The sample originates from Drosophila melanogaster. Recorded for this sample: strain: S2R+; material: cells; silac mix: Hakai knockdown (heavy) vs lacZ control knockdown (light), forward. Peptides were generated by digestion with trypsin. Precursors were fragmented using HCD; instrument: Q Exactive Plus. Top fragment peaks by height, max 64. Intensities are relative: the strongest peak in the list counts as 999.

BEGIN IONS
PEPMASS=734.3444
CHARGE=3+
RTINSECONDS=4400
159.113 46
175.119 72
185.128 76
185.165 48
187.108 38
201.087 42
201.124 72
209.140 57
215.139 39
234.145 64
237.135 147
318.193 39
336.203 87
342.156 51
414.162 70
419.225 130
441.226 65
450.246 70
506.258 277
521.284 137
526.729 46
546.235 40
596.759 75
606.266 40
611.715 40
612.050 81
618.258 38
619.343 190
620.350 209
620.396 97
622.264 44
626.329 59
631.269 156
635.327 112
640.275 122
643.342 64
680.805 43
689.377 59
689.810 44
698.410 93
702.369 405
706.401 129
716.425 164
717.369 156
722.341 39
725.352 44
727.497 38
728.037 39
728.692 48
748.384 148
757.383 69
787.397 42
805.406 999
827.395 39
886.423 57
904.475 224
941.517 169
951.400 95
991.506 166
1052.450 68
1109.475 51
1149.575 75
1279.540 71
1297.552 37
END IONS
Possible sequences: {"FGHVFM(+15.99)SETGTSVGEISGQSK": "99%"}
Modified residues: oxidation on M6 | Elemental formula: C94H145N25O34S | Calculated mass: 2200.0106 Da | Precursor mass error: +0.3 ppm | Matched intensity: 52% | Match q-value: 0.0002 | Stretches of unproven order: F1-H3, F5-E8, G18-Q19, S20-K21
Fragment annotation: 159.113 is internal SV-CO, 187.108 is internal SV, 201.124 is internal IS, 209.140 is internal HV-CO, 234.145 is y2, 237.135 is internal HV, 342.156 is b3, 419.225 is y4, 441.226 is b4, 506.258 is y5, 526.729 is b9++, 546.235 is b10-H2O++, 596.759 is b11-H2O++, 619.343 is y6, 640.275 is b12-H2O++, 689.810 is b13-H2O++, 748.384 is y7, 787.397 is y8-H2O, 805.406 is y8, 904.475 is y9, 951.400 is b8, 991.506 is y10, 1052.450 is b9, 1109.475 is b10, 1149.575 is y12, 1279.540 is b12-H2O, 1297.552 is b12